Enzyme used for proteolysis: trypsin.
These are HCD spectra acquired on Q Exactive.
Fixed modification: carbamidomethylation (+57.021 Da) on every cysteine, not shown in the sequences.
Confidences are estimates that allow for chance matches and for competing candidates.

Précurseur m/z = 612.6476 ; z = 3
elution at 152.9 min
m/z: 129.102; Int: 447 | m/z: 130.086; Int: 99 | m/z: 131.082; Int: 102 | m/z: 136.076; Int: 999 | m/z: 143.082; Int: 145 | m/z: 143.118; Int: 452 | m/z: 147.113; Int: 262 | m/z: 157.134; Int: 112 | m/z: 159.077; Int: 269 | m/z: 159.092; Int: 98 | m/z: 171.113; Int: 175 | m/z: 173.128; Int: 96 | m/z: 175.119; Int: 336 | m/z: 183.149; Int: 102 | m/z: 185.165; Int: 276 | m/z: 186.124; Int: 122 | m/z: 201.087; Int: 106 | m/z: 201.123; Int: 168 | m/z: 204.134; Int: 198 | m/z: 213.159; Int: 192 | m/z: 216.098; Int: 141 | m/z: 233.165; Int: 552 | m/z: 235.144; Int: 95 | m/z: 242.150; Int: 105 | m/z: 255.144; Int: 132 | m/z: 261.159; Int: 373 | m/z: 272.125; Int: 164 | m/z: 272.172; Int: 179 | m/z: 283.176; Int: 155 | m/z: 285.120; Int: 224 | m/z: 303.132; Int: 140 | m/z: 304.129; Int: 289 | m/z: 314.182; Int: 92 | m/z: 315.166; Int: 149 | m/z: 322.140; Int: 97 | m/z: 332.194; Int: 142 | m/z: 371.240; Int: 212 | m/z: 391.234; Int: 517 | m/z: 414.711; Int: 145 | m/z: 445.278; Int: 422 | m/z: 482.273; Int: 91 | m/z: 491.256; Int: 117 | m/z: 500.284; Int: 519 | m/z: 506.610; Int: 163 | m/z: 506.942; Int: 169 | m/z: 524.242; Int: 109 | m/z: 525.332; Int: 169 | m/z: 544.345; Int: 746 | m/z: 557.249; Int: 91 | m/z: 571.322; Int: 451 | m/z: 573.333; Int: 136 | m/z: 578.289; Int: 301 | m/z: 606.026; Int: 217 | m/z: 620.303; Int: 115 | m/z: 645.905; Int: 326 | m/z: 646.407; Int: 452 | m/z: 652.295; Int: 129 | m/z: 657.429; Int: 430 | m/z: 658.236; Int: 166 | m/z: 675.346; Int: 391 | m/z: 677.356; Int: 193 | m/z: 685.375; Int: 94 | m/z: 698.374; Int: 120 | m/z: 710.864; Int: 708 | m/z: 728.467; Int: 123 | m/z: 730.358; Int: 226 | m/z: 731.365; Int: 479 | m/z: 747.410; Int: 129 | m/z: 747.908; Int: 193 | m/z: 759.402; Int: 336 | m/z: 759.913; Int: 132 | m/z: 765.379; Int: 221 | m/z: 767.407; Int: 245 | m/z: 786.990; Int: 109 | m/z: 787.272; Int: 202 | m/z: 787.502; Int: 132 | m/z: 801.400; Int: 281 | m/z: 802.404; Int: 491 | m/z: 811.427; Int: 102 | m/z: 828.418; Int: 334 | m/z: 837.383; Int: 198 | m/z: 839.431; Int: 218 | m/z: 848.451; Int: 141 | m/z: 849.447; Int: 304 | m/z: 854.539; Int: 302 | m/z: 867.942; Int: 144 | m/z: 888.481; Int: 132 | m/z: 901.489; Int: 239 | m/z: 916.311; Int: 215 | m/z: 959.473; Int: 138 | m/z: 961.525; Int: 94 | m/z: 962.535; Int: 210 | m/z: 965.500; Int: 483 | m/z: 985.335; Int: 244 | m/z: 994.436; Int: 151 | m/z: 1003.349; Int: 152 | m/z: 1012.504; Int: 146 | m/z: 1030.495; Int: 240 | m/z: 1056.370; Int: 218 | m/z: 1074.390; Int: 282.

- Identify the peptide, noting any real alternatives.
  TGGSIAFTRPLN[Deamidated]GGDPFK, good

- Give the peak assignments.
  147.113 [y1 +K], 391.234 [y3 +PF], 620.303 [y6 +GGD], 675.346 [y12++], 710.864 [y13++ +A], 767.407 [y14++ +I], 839.431 [y16++ +GS], 867.942 [y17++ +G], 159.077 [b2 +TG], 216.098 [b3 +G], 303.132 [b4 +S], 129.102 [y1-H2O], 130.086 [y1-NH3], 802.404 [y15-NH3++], 285.120 [b4-H2O], 131.082 [a2]